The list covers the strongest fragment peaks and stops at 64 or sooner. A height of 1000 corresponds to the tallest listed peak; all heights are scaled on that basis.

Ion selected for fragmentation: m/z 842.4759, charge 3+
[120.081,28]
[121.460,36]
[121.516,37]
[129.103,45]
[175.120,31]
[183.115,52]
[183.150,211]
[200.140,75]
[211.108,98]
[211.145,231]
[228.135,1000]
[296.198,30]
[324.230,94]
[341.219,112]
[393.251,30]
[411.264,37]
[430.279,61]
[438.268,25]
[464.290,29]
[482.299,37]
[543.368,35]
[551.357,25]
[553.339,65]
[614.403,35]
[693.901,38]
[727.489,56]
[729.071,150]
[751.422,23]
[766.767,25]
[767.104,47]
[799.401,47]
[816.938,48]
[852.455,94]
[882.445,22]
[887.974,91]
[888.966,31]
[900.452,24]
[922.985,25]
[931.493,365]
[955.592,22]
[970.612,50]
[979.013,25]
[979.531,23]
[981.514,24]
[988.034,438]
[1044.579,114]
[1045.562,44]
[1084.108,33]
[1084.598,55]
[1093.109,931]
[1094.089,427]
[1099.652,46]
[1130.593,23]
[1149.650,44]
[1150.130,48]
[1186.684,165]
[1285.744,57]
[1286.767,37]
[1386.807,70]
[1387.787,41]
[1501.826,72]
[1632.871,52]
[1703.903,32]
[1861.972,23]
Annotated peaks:
- y1, 175.12
- int. IP-CO, 183.15
- a2, 200.14
- b2-NH3, 211.11
- int. IP, 211.15
- b2, 228.14
- int. IPI, 324.23
- b3, 341.22
- int. PIIS, 411.26
- y4, 430.28
- b4, 438.27
- int. PIISA, 482.30
- y5, 543.37
- b5, 551.36
- int. PIISAA, 553.34
- y6, 614.40
- y13 2+, 693.90
- y7, 727.49
- y21 3+, 729.07
- y14 2+, 751.42
- y22 3+, 766.77
- y22 3+ M+1, 767.10
- y15 2+, 816.94
- y16 2+, 852.46
- y17 2+, 887.97
- y18-NH3 2+, 922.99
- y18 2+, 931.49
- y9, 970.61
- y19-NH3 2+, 979.53
- y19 2+, 988.03
- y20 2+, 1044.58
- b21 2+, 1084.11
- y21-NH3 2+, 1084.60
- y21 2+, 1093.11
- y10, 1099.65
- y22 2+, 1149.65
- y11, 1186.68
- y12, 1285.74
- y13, 1386.81
- y14, 1501.83
- y15, 1632.87
- y16, 1703.90
- y18, 1861.97
Proposed peptide: LNIPIISAAMDTVSEKDLAIALAR
Certainty: 99%
Modified residues: none; Chemical formula: C111H193N29O35S; Backbone bonds with an ion: 20 of 23; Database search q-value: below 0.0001; Source protein: Inosine-5'-monophosphate dehydrogenase (guaB, Q6M0Y5); Position in protein: 47-70; Species: Methanococcus maripaludis; Order not shown by the fragments: L1-N2, K16-D17, L22-A23

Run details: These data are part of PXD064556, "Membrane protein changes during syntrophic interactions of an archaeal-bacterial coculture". Species in the dataset: Nitratidesulfovibrio vulgaris str. Hildenborough and Methanococcus maripaludis S2. Conditions of this sample: treatment: monoculture; material: whole cells; medium: CCMA medium, anaerobic, 37 °C; time: stationary phase. The protease used was trypsin. MS2 spectra: HCD, acquired on Orbitrap Exploris 480.